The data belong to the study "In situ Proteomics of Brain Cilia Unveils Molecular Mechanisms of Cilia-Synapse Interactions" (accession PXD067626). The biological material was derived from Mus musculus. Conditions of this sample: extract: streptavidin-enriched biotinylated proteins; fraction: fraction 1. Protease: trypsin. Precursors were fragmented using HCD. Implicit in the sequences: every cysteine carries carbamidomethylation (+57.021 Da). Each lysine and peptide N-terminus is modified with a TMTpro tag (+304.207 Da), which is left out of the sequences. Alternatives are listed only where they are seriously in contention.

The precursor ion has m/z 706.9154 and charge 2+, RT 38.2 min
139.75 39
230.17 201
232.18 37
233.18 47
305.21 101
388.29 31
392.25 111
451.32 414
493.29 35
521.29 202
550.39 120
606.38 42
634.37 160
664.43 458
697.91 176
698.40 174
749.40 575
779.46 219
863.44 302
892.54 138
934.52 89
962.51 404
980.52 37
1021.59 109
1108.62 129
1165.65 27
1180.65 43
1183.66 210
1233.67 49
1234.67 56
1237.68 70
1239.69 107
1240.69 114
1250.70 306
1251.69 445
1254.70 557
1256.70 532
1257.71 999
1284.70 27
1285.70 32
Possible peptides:
1) SEIDNVK, probability 99%
Modified residues: only the fixed ones | Molecular formula: C49[13C]14H107N11[15N]4O20 | Theoretical neutral mass: 1411.8168 Da | Matched intensity: 48% | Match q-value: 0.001 | Residues whose order the peaks leave open: none
Matched peaks:
* 451.32 = y1
* 550.39 = y2
* 664.43 = y3
* 779.46 = y4
* 892.54 = y5
* 1021.59 = y6
* 392.25 = b1
* 521.29 = b2
* 634.37 = b3
* 749.40 = b4
* 863.44 = b5
* 962.51 = b6
* 493.29 = a2
* 606.38 = a3
* 934.52 = a6
* 697.91 = parent-H2O^2
* 698.40 = parent-NH3^2
* 305.21 = cleaved tag